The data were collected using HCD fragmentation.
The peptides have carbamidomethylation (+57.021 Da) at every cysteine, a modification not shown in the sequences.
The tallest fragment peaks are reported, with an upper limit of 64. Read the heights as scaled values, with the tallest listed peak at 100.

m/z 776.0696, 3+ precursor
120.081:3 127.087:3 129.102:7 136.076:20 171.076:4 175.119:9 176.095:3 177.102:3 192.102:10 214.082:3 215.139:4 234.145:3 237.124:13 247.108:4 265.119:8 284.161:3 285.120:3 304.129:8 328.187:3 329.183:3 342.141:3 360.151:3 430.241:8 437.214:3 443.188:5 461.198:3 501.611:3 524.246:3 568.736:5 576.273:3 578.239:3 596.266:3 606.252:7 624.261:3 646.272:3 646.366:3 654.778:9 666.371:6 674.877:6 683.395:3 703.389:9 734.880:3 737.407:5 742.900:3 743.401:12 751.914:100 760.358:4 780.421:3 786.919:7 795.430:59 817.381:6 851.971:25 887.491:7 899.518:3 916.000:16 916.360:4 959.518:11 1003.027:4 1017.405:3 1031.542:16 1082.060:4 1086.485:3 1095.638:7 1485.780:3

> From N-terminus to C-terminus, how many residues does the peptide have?
It has 24 residues.

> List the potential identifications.
- YTGSSGALSPGGPQAQIAPRPASR (confident, 99%)

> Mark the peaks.
175.119 (y(1)), 430.241 (y(4)), 683.395 (y(6)), 646.366 (y(12)²⁺), 674.877 (y(13)²⁺), 703.389 (y(14)²⁺), 751.914 (y(15)²⁺), 795.430 (y(16)²⁺), 851.971 (y(17)²⁺), 887.491 (y(18)²⁺), 916.000 (y(19)²⁺), 959.518 (y(20)²⁺), 1003.027 (y(21)²⁺), 1031.542 (y(22)²⁺), 1082.060 (y(23)²⁺), 265.119 (b(2)), 624.261 (b(7)), 666.371 (y(6)-NH3), 737.407 (y(7)-NH3), 743.401 (y(15)-NH3²⁺), 786.919 (y(16)-NH3²⁺), 247.108 (b(2)-H2O), 304.129 (b(3)-H2O), 606.252 (b(7)-H2O), 237.124 (a(2)), 596.266 (a(7)), 329.183 (int(SGAL)), 437.214 (int(PGGPQ)), 136.076 (Y immonium)